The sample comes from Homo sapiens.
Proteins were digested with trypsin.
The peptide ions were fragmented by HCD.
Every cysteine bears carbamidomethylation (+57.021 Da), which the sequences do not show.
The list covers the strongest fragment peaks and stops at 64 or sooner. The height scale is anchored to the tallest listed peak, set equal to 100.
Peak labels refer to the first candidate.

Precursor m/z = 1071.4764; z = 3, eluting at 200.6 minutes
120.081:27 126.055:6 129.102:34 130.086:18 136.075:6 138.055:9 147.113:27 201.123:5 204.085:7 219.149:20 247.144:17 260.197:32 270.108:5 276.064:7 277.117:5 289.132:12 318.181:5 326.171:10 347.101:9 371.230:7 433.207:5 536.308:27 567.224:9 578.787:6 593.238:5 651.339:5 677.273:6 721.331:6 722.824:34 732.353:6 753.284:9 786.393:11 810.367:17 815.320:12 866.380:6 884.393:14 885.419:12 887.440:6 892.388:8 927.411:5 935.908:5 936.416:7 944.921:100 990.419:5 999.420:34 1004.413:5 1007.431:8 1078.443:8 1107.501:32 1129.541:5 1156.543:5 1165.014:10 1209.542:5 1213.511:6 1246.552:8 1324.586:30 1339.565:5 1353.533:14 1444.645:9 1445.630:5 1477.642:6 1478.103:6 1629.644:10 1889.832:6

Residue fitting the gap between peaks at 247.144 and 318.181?
Gap of 71.037 observed, consistent with residue mass 71.037 for alanine (A).

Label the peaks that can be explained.
y_1 147.11, y_2 260.20, y_4 536.31, y_5 651.34, y_5(2+) 326.17, y_9(2+) 578.79, y_13(2+) 810.37, y_16(2+) 944.92, y_19(2+) 1107.50, y_20(2+) 1165.01, y_21(2+) 1246.55, b_2 247.14, b_3 318.18, b_4 433.21, b_5 593.24, b_6 721.33, b_7 884.39, b_8 999.42, b_11 1324.59, y_1-H2O 129.10, y_1-NH3 130.09, y_3-H2O 371.23, y_16-H2O(2+) 935.91, y_16-NH3(2+) 936.42, b_7-H2O 866.38, a_2 219.15, int(DPG) 270.11, int(DC) 276.06, int(FE) 277.12, int(CK) 289.13, int(ADC) 347.10, int(DCKY) 567.22, imm F 120.08, imm Y 136.08

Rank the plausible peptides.
VFADCKYDPLDPGDSNFDRDYADFEIK [very strong, 99%]

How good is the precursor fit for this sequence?
m/z calculated: 1071.4766. Resulting error: -0.2 ppm.

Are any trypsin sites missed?
2, on the C-terminal side of K6 and R19.

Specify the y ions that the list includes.
y1, y2, y4, y5, y9, y13, y16, y19, y20 and y21.